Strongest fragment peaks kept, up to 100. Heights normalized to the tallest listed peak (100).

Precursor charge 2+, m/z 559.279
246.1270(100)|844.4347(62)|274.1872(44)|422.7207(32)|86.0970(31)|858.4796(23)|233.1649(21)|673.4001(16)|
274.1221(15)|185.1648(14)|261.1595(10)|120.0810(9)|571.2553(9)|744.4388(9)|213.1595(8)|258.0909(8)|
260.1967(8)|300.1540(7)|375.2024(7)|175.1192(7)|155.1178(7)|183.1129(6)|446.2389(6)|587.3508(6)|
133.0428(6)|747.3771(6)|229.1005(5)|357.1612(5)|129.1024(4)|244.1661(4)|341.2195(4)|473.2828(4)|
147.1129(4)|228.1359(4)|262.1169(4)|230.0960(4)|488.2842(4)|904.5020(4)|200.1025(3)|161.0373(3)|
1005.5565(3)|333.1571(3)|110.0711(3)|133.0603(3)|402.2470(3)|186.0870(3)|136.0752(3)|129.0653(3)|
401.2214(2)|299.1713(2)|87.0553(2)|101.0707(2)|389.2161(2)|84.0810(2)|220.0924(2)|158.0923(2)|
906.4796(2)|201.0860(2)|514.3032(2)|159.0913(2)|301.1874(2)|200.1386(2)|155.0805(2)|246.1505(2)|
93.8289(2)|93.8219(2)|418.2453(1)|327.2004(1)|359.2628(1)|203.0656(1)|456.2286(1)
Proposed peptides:
  C[Carbamidomethyl]LPC[Carbamidomethyl]VVDVR: almost certain
Modified residues: carbamidomethylation on C1 and carbamidomethylation on C4 | Chemical formula: C46H80N14O14S2 | Bond coverage: 7 of 8 | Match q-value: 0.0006 | Precursor neutral mass: 1116.543 Da | Residues the ladder does not order: C1-L2
Marked peaks: 175.1192 [y1], 274.1872 [y2], 389.2161 [y3], 488.2842 [y4], 587.3508 [y5], 747.3771 [y6], 844.4347 [y7], 422.7207 [y7^2], 274.1221 [b2], 158.0923 [y1-NH3], 133.0428 [a1], 246.1270 [a2], 230.0960 [internal PC[Carbamidomethyl]-CO], 258.0909 [internal PC[Carbamidomethyl]], 357.1612 [internal PC[Carbamidomethyl]V], 456.2286 [internal PC[Carbamidomethyl]VV], 571.2553 [internal PC[Carbamidomethyl]VVD], 86.0970 [immonium L/I]
Likely co-fragmented peptide: IFNAISAGVAR [z=2] - 261.1595 [b2], 375.2024 [b3], 402.2470 [y4], 446.2389 [b4], 473.2828 [y5], 673.4001 [y7], 744.4388 [y8], 858.4796 [y9]

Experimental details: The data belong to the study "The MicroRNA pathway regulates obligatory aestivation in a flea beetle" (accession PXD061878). Material from Psylliodes chrysocephalus was analysed. Conditions of this sample: material: whole body, adult females (pool of 4). The proteins had been digested by trypsin. Run on Q Exactive, fragmented with HCD.